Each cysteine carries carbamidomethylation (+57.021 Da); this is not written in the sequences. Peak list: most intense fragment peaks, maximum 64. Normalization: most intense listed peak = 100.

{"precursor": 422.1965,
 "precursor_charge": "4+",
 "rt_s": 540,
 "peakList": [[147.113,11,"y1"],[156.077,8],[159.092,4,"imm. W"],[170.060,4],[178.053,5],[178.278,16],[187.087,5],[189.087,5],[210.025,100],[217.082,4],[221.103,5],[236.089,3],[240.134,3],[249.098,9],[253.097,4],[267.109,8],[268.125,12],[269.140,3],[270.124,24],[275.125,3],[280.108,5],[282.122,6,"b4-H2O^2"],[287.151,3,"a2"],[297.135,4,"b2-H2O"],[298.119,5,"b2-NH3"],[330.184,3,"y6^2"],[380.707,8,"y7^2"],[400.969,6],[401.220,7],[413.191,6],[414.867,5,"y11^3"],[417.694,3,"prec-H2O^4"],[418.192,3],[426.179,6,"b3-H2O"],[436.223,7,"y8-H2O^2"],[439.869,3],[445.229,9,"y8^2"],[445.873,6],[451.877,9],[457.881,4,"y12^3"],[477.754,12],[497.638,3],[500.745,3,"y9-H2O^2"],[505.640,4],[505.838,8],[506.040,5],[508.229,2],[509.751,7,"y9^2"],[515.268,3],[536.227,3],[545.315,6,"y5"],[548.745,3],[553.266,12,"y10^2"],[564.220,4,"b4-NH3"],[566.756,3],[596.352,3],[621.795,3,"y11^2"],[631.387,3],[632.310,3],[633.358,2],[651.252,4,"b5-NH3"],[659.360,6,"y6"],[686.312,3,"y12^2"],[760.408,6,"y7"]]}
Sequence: QWEHSEETNGRGQK 99%
Modifications: none | Elemental formula: C69H104N24O26 | Calculated monoisotopic mass: 1684.7554 Da | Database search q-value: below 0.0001 | Protein match: Centrosome-associated protein 350 (CEP350, Q5VT06) | Taxon: Homo sapiens | Order not shown by the fragments: Q1-W2, G10-Q13

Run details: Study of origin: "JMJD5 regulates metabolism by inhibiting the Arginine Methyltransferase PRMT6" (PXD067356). Species listed for the study: Homo sapiens and Mus musculus. Experimental condition: genotype: JMJD5 wild type. Digestion protease: trypsin. Instrument: Orbitrap Fusion Lumos; fragmentation: HCD.